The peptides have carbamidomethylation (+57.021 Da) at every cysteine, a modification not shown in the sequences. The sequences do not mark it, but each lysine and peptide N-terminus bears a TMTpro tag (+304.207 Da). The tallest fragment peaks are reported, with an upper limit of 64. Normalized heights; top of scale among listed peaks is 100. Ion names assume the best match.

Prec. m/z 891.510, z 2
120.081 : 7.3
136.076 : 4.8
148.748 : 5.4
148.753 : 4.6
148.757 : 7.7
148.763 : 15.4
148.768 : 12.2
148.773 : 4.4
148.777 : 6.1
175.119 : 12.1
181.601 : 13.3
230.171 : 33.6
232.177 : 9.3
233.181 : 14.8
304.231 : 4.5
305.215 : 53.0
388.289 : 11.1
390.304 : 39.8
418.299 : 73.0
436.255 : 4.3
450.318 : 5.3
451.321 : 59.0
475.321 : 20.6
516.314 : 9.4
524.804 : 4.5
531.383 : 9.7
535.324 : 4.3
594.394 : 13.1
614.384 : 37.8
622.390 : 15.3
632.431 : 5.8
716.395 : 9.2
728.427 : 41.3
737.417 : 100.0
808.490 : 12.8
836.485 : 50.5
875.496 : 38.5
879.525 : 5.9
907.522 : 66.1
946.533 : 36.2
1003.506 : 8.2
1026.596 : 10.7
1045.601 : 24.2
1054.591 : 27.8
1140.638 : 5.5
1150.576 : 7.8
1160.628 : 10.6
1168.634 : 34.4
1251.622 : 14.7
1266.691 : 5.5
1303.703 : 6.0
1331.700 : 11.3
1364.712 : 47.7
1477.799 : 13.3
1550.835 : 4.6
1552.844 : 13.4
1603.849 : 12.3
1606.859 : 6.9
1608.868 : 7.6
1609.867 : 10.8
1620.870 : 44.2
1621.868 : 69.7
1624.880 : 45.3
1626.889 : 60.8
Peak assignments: 451.321 [y1 +K]; 614.384 [y2 +Y]; 728.427 [y3 +N]; 875.496 [y4 +F]; 946.533 [y5 +A]; 1045.601 [y6 +V]; 1160.628 [y7 +D]; 1364.712 [y9 +GF]; 418.299 [b1 +L]; 475.321 [b2 +G]; 622.390 [b3 +F]; 737.417 [b4 +D]; 836.485 [b5 +V]; 907.522 [b6 +A]; 1054.591 [b7 +F]; 1168.634 [b8 +N]; 1331.700 [b9 +Y]; 390.304 [a1]; 594.394 [a3]; 808.490 [a5]; 879.525 [a6]; 1026.596 [a7]; 1140.638 [a8]; 1303.703 [a9]; 120.081 [Imm-F]; 136.076 [Imm-Y]; 305.215 [tag ion]
Rank 1: LGFDVAFNYK [0.99]
Elemental formula: C73[13C]14H130N14[15N]4O21
Calculated monoisotopic mass: 1781.0009 Da
Cleavages seen: 9 of 9
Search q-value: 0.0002
Order not fixed by the main ion series: none

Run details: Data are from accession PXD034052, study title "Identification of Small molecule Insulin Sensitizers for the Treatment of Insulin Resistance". organism=Mus musculus. Sample conditions: multiplex: pooled TMTpro-16plex channels of mixed experimental conditions. Proteins were digested with trypsin. Recorded with HCD fragmentation (instrument: Orbitrap Eclipse).